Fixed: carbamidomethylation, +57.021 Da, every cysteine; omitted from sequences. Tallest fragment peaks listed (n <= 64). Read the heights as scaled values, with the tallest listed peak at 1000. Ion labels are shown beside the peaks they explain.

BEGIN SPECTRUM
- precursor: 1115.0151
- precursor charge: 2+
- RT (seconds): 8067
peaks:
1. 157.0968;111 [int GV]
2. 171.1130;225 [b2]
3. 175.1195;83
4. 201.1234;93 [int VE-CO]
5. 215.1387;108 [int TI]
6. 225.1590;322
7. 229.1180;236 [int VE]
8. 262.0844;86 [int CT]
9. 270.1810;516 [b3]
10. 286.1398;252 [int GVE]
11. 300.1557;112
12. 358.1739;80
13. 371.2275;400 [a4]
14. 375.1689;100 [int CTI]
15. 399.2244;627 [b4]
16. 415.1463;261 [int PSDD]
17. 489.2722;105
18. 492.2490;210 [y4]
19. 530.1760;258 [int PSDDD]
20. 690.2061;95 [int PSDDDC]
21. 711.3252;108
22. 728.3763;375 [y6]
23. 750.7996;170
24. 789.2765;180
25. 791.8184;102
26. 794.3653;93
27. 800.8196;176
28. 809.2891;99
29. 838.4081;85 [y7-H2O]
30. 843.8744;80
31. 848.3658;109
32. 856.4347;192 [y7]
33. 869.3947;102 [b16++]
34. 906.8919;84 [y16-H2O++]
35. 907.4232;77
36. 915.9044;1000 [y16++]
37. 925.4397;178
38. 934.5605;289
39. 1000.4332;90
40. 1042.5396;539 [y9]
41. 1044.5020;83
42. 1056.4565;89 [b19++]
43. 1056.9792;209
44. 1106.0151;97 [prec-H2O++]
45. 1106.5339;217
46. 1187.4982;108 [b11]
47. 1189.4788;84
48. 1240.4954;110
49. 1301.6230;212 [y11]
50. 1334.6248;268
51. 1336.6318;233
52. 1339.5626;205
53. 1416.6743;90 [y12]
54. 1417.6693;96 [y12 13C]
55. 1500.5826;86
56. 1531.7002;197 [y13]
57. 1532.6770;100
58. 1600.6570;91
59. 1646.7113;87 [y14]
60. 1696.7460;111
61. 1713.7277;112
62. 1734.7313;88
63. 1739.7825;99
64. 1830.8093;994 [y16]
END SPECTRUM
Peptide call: LGVEPSDDDCVSVQHVCTIV
Reliability: confident, 99%
Modified residues: only the fixed ones | Chemical formula: C92H149N25O35S2 | Monoisotopic mass: 2228.0089 Da | Precursor error: +3.0 ppm | Explained intensity: 64% | Protein: Hexokinase-1 (HK1, P19367) | Residues: 359-378 | Order taken from the database: L1-G2, P5-S6, C10-V11, S12-V13, H15-V16, C17-I19

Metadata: Sample species: Homo sapiens. Recorded for this sample: material: peripheral blood mononuclear cell nuclear extract; treatment: none (nuclear proteome); extract: nuclear extract, FASP digest; method: label-free, SAX fractionation; fraction: SAX pH 3. These are HCD spectra.